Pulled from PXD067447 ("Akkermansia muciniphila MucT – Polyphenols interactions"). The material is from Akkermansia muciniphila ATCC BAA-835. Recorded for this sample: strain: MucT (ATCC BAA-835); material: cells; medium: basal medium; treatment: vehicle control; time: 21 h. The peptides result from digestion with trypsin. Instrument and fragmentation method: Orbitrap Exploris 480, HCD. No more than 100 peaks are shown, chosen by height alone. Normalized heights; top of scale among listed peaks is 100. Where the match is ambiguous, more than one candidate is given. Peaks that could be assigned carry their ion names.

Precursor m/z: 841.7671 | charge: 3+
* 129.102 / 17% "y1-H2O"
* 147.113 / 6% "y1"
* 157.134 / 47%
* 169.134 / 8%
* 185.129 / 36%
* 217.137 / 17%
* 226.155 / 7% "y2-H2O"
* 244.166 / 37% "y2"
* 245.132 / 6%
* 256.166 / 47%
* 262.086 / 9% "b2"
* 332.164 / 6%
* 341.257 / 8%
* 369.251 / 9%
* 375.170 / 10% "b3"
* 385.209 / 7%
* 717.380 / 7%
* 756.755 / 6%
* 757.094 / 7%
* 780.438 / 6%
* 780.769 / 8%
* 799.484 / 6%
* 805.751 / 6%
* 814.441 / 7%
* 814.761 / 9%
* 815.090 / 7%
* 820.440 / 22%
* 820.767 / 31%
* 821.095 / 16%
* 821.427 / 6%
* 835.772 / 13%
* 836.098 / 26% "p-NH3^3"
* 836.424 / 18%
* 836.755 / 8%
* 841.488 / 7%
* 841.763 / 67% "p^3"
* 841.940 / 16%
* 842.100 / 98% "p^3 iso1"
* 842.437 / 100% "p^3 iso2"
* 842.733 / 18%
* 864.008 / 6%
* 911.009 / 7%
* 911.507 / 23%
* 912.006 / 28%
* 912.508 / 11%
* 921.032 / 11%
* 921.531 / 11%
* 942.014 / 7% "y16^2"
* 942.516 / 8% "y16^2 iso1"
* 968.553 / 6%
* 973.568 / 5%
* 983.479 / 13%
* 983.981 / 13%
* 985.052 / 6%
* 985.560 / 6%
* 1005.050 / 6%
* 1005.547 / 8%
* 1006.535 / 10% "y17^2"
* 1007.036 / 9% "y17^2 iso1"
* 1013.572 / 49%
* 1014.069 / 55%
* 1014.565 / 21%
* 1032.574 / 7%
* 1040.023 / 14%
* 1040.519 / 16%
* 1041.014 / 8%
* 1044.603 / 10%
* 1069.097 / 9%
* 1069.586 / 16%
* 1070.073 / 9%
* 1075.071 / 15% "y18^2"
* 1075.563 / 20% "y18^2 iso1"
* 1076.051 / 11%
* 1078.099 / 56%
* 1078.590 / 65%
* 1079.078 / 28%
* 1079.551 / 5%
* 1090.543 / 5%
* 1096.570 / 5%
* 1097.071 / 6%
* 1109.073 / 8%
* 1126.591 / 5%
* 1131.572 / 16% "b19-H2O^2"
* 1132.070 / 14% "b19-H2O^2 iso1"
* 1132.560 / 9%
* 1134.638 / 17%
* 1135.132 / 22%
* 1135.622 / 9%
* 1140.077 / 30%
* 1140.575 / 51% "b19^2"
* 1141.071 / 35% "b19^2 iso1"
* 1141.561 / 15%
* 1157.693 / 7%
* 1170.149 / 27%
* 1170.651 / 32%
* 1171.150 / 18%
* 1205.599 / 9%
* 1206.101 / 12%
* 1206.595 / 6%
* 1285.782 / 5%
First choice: M[+15.9949]NIHEYQAKQLFERFGVATPK
How sure: probable
Mods: oxidation on M1
Molecular formula: C114H175N31O32S
Calculated monoisotopic mass: 2522.2740 Da
Mass error: +2.2 ppm
Matched intensity: 32%
Bonds covered: 6 of 20
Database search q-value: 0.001
Stretches of unproven order: M1-N2, Y6-T19
Further peaks fit a co-eluting peptide: AIAIEGQNEAQIKIAESAAKLQVK [z=3] - b2 185.129, b3 256.166, b4 369.251, y9 973.568, y10 1044.603, y11 1157.693, y12 1285.782